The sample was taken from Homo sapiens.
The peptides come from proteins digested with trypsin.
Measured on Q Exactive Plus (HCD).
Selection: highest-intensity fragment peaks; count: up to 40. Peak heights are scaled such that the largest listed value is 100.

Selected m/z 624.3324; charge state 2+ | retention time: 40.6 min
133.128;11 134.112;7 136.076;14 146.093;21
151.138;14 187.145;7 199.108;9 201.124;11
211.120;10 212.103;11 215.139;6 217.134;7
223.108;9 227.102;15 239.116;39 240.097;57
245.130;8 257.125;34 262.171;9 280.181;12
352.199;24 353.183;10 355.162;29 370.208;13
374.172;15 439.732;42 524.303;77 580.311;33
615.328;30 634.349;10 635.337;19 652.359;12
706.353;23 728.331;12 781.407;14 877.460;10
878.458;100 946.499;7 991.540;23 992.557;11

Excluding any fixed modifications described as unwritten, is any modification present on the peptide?
Yes, the peptide carries a SILAC label on K10.

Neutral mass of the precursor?
Neutral mass: 1246.650 Da; formula: (m/z − 1.00728) × 2.

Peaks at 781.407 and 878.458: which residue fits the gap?
They sit 97.051 apart, and that matches proline (P) (residue mass 97.053).

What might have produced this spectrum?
{"QQLPEQPFEK(+4.03)": "very strong"}

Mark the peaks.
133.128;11[y1-H2O] 134.112;7[y1-NH3] 136.076;14[n/a] 146.093;21[n/a]
151.138;14[y1] 187.145;7[n/a] 199.108;9[internal-PE-CO] 201.124;11[n/a]
211.120;10[n/a] 212.103;11[n/a] 215.139;6[n/a] 217.134;7[internal-PF-CO]
223.108;9[n/a] 227.102;15[internal-PE] 239.116;39[b2-H2O] 240.097;57[b2-NH3]
245.130;8[internal-PF] 257.125;34[b2] 262.171;9[y2-H2O] 280.181;12[y2]
352.199;24[b3-H2O] 353.183;10[b3-NH3] 355.162;29[internal-PEQ] 370.208;13[b3]
374.172;15[internal-PFE] 439.732;42[y7^2] 524.303;77[y4] 580.311;33[n/a]
615.328;30[parent-H2O^2] 634.349;10[y5-H2O] 635.337;19[y5-NH3] 652.359;12[y5]
706.353;23[b6-H2O] 728.331;12[internal-PEQPFE] 781.407;14[y6] 877.460;10[n/a]
878.458;100[y7] 946.499;7[n/a] 991.540;23[y8] 992.557;11[n/a]

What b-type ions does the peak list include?
b2 and b3.

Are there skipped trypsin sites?
No missed cleavages.

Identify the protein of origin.
28S rRNA (cytosine(4447)-C(5))-methyltransferase (NOP2, P46087), residues 758 to 767.